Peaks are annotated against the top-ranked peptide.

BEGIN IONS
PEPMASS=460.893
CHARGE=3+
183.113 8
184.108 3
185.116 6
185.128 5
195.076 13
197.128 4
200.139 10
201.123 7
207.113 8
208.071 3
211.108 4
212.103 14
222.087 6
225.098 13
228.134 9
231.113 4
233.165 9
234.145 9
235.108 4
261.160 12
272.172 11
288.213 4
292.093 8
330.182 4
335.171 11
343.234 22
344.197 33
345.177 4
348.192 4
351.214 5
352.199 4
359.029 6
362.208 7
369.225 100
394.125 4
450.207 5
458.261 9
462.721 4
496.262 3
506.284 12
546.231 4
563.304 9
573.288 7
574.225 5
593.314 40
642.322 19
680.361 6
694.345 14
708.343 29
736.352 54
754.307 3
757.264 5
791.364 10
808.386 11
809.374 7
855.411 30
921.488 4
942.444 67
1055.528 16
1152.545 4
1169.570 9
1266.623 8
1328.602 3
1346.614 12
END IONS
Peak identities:
y2 +PR: 272.172
y3 +P: 369.225
y3++: 185.116
y4 +H: 506.284
y5 +S: 593.314
y6 +D: 708.343
y7 +F: 855.411
y8 +S: 942.444
y9 +L: 1055.528
y10 +N: 1169.570
y11 +P: 1266.623
b2 +NP: 212.103
y3-H2O: 351.214
y3-NH3: 352.199
y8-H2O++: 462.721
y10-NH3: 1152.545
b2-NH3: 195.076
a2: 184.108
LS-H2O internal: 183.113
NL-CO internal: 200.139
LS internal: 201.123
SF-CO internal: 207.113
SH internal: 225.098
NL internal: 228.134
SF internal: 235.108
LSF-H2O internal: 330.182
LSF internal: 348.192
Possible sequences:
* NPNLSFDSHPPR (confidence 0.99)
Mods: none; Chemical formula: C60H89N19O19; Backbone bonds with an ion: 10 of 11; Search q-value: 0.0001; Source protein: Trehalose synthase complex regulatory subunit TPS3 (TPS3, P38426); Protein's organism: Saccharomyces cerevisiae; Order taken from the database: P11-R12

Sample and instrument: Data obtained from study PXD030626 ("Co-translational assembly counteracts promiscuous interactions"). The sample derives from Saccharomyces cerevisiae. The study asks whether structural motifs in yeast nucleoporins drive co-translational assembly of nuclear pore subcomplexes. Quantitative mass spectrometry of StrepII-tagged Nsp1 pull-downs compared complex composition between Nup57 wild-type and Nup57 mutant strains (alpha-beta domain deletion and CCS1 chimeras with Nup82). The sample: material: affinity pull-down eluate. Peptides were produced with trypsin as the protease. Recorded on Orbitrap Fusion Lumos. The software merged each recognised isotope cluster into one peak at charge 1.